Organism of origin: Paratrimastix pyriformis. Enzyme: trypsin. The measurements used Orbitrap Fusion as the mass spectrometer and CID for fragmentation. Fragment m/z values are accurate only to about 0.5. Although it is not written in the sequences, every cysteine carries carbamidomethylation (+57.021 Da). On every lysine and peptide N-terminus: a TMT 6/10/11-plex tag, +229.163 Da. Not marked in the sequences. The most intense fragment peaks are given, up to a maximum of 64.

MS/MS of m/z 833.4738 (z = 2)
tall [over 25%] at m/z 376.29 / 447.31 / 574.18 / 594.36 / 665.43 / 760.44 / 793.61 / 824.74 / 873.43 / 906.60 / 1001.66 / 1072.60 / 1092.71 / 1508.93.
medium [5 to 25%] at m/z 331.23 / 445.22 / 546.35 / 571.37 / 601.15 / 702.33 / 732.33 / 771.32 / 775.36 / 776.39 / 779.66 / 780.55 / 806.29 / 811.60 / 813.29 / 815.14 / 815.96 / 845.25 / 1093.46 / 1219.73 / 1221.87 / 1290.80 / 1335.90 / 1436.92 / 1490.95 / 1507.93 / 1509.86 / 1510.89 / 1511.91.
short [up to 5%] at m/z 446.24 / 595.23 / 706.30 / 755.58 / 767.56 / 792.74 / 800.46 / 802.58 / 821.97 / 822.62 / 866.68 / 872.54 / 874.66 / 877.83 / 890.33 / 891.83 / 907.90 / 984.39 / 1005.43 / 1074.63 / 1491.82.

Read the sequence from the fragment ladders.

Precursor m/z 833.4738 at 2+ works out to 1664.933 Da neutral mass.

y series (read from the C-terminus; start 19.018, water plus a proton):
y1 376.29: +357.27 = K(+229.16)
y2 447.31: +71.02 = A
y3 594.36: +147.05 = F
y4 665.43: +71.07 = A
y5 793.61: +128.18 = Q
y6 906.60: +112.99 = L/I
y7 1092.71: +186.11 = W
y8 1221.87: +129.16 = E
y9 1335.90: +114.03 = N
MH+ - last y ion: 330.04 = T with the terminal +229.16

The b-ion series, read from the N-terminus, with a start of 1.007 (one proton):
b1 331.23: +330.22 = T with the terminal +229.16
b2 445.22: +113.99 = N
b3 574.18: +128.96 = E
b4 760.44: +186.26 = W
b5 873.43: +112.99 = L/I
b6 1001.66: +128.23 = Q
b7 1072.60: +70.94 = A
b8 1219.73: +147.13 = F
b9 1290.80: +71.07 = A
MH+ less water exceeds the last b ion by 357.13, corresponding to K(+229.16)

The peptide that matches is TNEWLQAFAK, with a calculated mass of 1664.929 Da. Note that the steps do not separate L from I.

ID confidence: 99%
Labelled peaks:
376.29  y1
447.31  y2
594.36  y3
665.43  y4
793.61  y5
906.60  y6
1092.71  y7
1221.87  y8
1335.90  y9
331.23  b1
445.22  b2
574.18  b3
760.44  b4
873.43  b5
1001.66  b6
1072.60  b7
1219.73  b8
1290.80  b9
776.39  y5-NH3
1074.63  y7-H2O
984.39  b6-NH3
546.35  a3
732.33  a4
824.74  parent-H2O²⁺
595.23  y3 13C